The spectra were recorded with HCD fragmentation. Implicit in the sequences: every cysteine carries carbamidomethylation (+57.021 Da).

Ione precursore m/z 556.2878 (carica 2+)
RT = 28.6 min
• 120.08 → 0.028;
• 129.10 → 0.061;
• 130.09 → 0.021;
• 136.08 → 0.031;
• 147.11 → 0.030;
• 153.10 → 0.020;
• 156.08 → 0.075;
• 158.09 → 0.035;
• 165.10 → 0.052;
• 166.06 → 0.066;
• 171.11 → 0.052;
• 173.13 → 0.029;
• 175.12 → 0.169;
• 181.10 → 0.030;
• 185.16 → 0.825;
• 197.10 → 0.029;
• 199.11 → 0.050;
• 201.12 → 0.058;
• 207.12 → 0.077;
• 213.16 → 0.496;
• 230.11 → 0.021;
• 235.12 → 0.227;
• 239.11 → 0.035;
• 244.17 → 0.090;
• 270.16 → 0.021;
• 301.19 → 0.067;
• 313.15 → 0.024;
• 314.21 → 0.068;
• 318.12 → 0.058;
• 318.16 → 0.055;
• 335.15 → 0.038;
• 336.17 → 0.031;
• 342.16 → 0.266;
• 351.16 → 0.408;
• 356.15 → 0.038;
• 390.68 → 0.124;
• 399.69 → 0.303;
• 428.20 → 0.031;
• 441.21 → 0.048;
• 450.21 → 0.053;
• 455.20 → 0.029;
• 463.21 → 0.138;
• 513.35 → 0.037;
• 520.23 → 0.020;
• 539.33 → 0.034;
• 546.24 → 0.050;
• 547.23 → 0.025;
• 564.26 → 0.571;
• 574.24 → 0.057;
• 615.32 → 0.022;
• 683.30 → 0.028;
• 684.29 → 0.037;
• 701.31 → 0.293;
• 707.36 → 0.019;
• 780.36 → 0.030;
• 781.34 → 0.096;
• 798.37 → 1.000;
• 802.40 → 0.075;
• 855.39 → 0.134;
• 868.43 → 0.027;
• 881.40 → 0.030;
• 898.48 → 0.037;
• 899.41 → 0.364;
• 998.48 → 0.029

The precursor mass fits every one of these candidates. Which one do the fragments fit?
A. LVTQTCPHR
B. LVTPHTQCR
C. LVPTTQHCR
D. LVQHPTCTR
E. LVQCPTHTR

The answer is B. Counting the matched b and y ions gives 8 for A, 13 for B, 8 for C, 5 for D and 5 for E.

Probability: 99%
Fragment assignments:
m/z 798.37: y6
m/z 185.16: a2
m/z 564.26: y4
m/z 213.16: b2
m/z 351.16: y5++
m/z 899.41: y7
m/z 399.69: y6++
m/z 701.31: y5
m/z 342.16: y5-H2O++
m/z 235.12: int(PH)
m/z 175.12: y1
m/z 463.21: y3
m/z 390.68: y6-H2O++
m/z 781.34: y6-NH3
m/z 207.12: int(PH-CO)
m/z 314.21: b3
m/z 318.12: y2-NH3
m/z 201.12: int(VT)
m/z 318.16: int(TPH-H2O)
m/z 450.21: y7++
m/z 171.11: int(TP-CO)
m/z 546.24: y4-H2O
m/z 199.11: int(TP)
m/z 441.21: y7-H2O++
m/z 335.15: y2
m/z 684.29: y5-NH3
m/z 158.09: y1-NH3
m/z 239.11: int(HT)
m/z 336.17: int(TPH)
m/z 181.10: int(TP-H2O)
m/z 780.36: y6-H2O
m/z 881.40: y7-H2O
m/z 998.48: y8
m/z 173.13: int(VT-CO)
m/z 683.30: y5-H2O
m/z 547.23: y4-NH3
m/z 230.11: int(TQ)